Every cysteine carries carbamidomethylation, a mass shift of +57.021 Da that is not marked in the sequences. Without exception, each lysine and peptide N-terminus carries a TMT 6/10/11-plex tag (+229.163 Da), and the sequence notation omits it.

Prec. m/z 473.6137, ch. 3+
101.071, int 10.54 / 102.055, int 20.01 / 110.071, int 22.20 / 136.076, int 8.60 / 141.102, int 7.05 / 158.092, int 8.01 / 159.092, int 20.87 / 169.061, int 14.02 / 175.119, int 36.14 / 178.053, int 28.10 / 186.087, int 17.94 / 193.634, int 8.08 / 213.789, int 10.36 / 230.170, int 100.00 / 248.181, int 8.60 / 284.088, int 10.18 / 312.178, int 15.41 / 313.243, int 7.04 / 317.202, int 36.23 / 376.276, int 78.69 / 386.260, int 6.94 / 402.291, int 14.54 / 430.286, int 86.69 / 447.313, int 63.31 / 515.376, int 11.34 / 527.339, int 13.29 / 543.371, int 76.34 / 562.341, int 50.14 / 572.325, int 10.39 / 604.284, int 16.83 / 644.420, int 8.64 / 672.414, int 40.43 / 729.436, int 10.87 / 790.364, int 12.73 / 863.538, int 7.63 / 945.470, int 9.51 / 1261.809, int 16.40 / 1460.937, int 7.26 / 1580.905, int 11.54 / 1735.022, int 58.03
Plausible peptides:
#1 SLLEGQDAK (high)
Calculated monoisotopic mass: 1417.8182 Da
Mass error: +0.7 ppm
Share of listed intensity explained: 63%
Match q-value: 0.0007
Measured neutral mass: 1417.819 Da
Fragment assignments: 101.071 [Q immonium], 102.055 [E immonium], 158.092 [int. GQ-CO], 186.087 [int. GQ], 230.170 [tag ion], 317.202 [b(1)], 376.276 [y(1)], 402.291 [a(2)], 430.286 [b(2)], 447.313 [y(2)], 515.376 [a(3)], 543.371 [b(3)], 562.341 [y(3)], 644.420 [a(4)], 672.414 [b(4)], 729.436 [b(5)]

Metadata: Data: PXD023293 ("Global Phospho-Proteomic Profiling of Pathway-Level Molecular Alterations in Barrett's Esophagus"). Material from Homo sapiens was analysed. Proteins were digested with trypsin. The instrument in this experiment was Q Exactive HF-X. Charge deconvolution was applied to those fragments whose charge was readable.